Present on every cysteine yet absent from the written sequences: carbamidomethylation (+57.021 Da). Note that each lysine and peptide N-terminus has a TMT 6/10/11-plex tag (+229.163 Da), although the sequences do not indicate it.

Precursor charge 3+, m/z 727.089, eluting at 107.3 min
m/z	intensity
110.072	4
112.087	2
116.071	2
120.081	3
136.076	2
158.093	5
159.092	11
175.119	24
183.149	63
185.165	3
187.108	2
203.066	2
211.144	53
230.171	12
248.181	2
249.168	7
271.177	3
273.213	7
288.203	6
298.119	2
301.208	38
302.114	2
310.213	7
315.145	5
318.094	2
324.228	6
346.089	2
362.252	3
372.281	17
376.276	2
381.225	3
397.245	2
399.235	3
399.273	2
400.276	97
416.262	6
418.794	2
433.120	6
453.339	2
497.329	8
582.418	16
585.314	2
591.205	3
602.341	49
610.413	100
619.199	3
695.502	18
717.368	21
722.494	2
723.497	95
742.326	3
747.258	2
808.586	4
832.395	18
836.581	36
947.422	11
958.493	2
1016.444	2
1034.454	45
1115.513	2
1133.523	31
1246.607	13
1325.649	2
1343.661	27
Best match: AVPLLLPLVSDDDWQIR
Est. probability: 90%
Alternatives: none found
Monoisotopic mass: 2178.2251 Da | Intensity explained: 94% | Backbone bonds with an ion: 16 of 16 | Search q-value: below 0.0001 | Neutral mass: 2178.245 Da | Stretches of unproven order: none
Assigned peaks: 610.413 is b4, 400.276 is b2, 723.497 is b5, 183.149 is internal PL-CO, 211.144 is internal PL, 602.341 is y4, 1034.454 is y8, 301.208 is b1, 836.581 is b6, 1133.523 is y9, 1343.661 is y11, 175.119 is y1, 717.368 is y5, 695.502 is a5, 832.395 is y6, 372.281 is a2, 582.418 is a4, 1246.607 is y10, 230.171 is cleaved tag, 159.092 is immonium W, 947.422 is y7, 497.329 is b3, 310.213 is internal VPL, 273.213 is a1, 288.203 is y2, 324.228 is internal PLL, 433.120 is internal SDDD, 416.262 is y3, 315.145 is internal WQ, 158.093 is y1-NH3, 808.586 is a6, 271.177 is y2-NH3, 399.235 is y3-NH3, 585.314 is y4-NH3, 1325.649 is y11-H2O, 203.066 is internal SD, 1016.444 is y8-H2O, 187.108 is internal VS, 302.114 is internal DW, 1115.513 is y9-H2O, 397.245 is internal PLVS, 318.094 is internal SDD, 346.089 is internal DDD, 112.087 is immonium R-NH3

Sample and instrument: The sample originates from Synechococcus elongatus PCC 7942 = FACHB-805. The study installs and optimizes an orthogonal degron system for inducible, controlled protein degradation in the cyanobacterium Synechococcus elongatus PCC 7942. Proteome-wide effects were assessed by TMT-labelled quantitative proteomics comparing uninduced cultures with cultures induced for 2 h and 4 h, three replicates each, all multiplexed in one run. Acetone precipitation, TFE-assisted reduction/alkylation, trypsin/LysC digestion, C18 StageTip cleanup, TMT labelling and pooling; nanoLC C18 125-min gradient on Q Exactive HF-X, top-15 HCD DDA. enzyme=trypsin.